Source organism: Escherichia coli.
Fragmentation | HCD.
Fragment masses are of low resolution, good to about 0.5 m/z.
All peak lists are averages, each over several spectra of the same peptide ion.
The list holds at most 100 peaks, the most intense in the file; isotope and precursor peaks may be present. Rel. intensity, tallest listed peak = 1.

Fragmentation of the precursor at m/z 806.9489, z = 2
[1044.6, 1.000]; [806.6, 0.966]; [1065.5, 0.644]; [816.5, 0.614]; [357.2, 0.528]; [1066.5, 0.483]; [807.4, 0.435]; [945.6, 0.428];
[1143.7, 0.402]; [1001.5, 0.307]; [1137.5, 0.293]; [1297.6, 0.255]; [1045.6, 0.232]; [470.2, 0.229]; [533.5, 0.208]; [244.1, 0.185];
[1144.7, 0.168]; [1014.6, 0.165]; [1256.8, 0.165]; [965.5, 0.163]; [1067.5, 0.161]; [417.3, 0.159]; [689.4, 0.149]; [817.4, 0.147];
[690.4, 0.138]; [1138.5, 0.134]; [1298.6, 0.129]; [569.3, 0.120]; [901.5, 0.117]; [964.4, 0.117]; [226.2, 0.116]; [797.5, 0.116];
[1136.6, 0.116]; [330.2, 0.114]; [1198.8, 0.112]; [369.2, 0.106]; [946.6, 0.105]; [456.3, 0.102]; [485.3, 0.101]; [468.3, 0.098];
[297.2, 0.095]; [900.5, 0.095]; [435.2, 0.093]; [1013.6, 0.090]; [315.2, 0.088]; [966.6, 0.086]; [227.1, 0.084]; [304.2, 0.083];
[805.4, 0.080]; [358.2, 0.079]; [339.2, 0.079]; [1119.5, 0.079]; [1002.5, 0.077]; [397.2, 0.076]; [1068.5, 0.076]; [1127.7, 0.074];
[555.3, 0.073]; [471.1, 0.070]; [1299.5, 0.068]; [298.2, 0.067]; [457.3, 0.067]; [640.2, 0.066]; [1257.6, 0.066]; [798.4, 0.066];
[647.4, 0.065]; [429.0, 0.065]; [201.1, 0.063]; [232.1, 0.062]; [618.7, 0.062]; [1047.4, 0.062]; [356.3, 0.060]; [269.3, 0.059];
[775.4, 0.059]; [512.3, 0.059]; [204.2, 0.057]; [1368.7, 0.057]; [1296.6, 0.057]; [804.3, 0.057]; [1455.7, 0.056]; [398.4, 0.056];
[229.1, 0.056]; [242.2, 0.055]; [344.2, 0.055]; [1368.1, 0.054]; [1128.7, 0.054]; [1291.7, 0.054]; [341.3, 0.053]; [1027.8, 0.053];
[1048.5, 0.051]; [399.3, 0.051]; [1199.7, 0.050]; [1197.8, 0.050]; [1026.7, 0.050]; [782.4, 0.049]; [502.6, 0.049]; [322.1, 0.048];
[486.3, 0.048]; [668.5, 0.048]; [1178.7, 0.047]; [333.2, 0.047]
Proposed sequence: IN(+0.98)QLVVEPTLQTTR
ID confidence: 0.99
Molecular formula: C70H121N19O24; Theoretical neutral mass: 1611.8832 Da; Bonds covered: 6 of 13; Protein match: Type II NADH:quinone oxidoreductase (ndh, P00393); Protein positions: 293-306; Stretches of unproven order: I1-N2, P8-R14
Labelled peaks: 201.1 = a2 | 229.1 = b2 | 339.2 = b3-H2O | 357.2 = b3 | 358.2 = b3 isotope | 470.2 = b4 | 471.1 = b4 isotope | 569.3 = b5 | 668.5 = b6 | 797.5 = b7 | 816.5 = y7 | 817.4 = y7 isotope | 945.6 = y8 | 946.6 = y8 isotope | 1026.7 = y9-H2O | 1044.6 = y9 | 1045.6 = y9 isotope | 1143.7 = y10 | 1144.7 = y10 isotope | 1256.8 = y11 | 1257.6 = y11 isotope